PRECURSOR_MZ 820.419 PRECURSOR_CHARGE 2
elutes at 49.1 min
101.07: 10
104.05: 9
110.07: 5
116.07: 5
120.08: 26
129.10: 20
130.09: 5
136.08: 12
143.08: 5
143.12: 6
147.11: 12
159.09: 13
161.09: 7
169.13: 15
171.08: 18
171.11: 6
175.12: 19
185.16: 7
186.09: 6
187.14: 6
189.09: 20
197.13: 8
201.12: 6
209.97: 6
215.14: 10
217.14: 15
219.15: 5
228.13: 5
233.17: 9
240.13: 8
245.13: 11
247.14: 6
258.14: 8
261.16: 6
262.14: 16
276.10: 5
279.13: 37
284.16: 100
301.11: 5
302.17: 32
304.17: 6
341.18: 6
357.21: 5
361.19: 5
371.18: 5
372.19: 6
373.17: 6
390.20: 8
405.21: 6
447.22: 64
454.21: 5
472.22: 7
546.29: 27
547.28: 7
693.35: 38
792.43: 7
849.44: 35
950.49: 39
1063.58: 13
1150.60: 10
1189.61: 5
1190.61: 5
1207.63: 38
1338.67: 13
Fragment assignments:
147.11: y1+ +K
262.14: y2+ +D
390.20: y3+ +Q
447.22: y4+ +G
546.29: y5+ +V
693.35: y6+ +F
792.43: y7+ +V
849.44: y8+ +G
950.49: y9+ +T
1063.58: y10+ +L
1150.60: y11+ +S
1207.63: y12+ +G
1338.67: y13+ +M
189.09: b2+ +ST
302.17: b3+ +L
129.10: y1-H2O+
130.09: y1-NH3+
372.19: y3-H2O+
373.17: y3-NH3+
1189.61: y12-H2O+
1190.61: y12-NH3+
171.08: b2-H2O+
284.16: b3-H2O+
472.22: b5-H2O+
161.09: a2+
186.09: internal-GQ
187.14: internal-TL-CO
197.13: internal-TL-H2O
201.12: internal-SL
215.14: internal-TL
217.14: internal-LM-CO
219.15: internal-VF-CO
240.13: internal-GSL-H2O
245.13: internal-LM
247.14: internal-VF
258.14: internal-GSL
276.10: internal-MGS
301.11: internal-GQD
304.17: internal-GVF
405.21: internal-TGVF
101.07: immonium Q
104.05: immonium M
120.08: immonium F
Peptide: STLMGSLTGVFVGQDK (confidence 0.99)
PTMs: none; Formula: C71H118N18O24S; Intensity explained: 79%

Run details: The biological source of the sample is Prorocentrum donghaiense. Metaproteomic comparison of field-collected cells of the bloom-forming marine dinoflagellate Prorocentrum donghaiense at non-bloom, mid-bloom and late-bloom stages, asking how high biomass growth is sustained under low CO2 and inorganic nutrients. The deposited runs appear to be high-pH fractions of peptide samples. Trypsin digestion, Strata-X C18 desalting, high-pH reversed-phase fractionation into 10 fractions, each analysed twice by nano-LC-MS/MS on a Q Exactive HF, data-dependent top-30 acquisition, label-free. Sample conditions: material: cells (field phytoplankton); setting: coastal sea, dinoflagellate bloom area; extract: tryptic peptides, high-pH reversed-phase fraction. The sample was digested using trypsin. Acquired on Q Exactive HF with HCD.